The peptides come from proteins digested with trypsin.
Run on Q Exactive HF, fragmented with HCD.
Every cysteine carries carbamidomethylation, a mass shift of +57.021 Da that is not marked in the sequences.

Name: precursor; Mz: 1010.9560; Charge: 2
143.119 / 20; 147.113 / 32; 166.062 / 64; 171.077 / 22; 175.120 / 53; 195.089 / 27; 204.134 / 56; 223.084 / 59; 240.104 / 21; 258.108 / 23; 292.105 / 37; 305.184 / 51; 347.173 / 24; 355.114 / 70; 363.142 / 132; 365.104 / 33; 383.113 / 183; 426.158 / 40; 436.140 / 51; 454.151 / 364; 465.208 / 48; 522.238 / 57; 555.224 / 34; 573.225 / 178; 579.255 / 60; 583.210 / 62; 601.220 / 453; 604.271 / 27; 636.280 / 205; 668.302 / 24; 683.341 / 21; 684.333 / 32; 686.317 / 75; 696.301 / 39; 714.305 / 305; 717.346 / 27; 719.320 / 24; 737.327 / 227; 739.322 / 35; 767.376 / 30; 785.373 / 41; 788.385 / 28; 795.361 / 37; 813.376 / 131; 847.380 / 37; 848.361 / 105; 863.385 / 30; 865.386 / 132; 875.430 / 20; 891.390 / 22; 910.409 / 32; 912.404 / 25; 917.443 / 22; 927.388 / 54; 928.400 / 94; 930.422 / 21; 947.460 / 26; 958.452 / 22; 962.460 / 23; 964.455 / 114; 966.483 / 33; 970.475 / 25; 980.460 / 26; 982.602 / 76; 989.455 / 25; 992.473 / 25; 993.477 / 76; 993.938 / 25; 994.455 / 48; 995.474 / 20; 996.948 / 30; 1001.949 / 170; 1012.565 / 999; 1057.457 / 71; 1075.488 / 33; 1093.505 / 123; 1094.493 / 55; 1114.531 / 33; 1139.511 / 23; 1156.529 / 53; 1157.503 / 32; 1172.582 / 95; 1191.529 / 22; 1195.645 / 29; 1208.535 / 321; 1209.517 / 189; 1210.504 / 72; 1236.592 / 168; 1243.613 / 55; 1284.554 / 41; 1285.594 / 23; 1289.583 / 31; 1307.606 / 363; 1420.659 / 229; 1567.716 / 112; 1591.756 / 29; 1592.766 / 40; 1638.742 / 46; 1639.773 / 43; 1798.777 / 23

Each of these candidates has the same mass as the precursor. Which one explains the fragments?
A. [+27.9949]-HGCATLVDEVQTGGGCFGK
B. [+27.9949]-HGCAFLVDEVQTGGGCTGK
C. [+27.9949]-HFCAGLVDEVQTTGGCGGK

Answer: B
Ion types: b and y; matched: 9 for A, 27 for B and 18 for C.

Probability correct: 90%
Fragment annotation: y1 (147.113) | y2 (204.134) | y3 (305.184) | y4 (465.208) | y5 (522.238) | y6 (579.255) | y7 (636.280) | y8 (737.327) | y9 (865.386) | y10 (964.455) | y11 (1093.505) | y12 (1208.535) | y13 (1307.606) | y14 (1420.659) | y15 (1567.716) | y17 (1798.777) | b1 (166.062) | b2 (223.084) | b3 (383.113) | b4 (454.151) | b5 (601.220) | b6 (714.305) | b7 (813.376) | b8 (928.400) | b9 (1057.457) | b10 (1156.529) | b11 (1284.554) | y8-H2O (719.320) | y9-H2O (847.380) | y9-NH3 (848.361) | y11-H2O (1075.488) | y13-H2O (1289.583) | y17-NH3²⁺ (891.390) | b3-H2O (365.104) | b4-H2O (436.140) | b5-H2O (583.210) | b6-H2O (696.301) | b7-H2O (795.361) | a2 (195.089) | a3 (355.114) | a4 (426.158) | a5 (573.225) | precursor-H2O²⁺ (1001.949)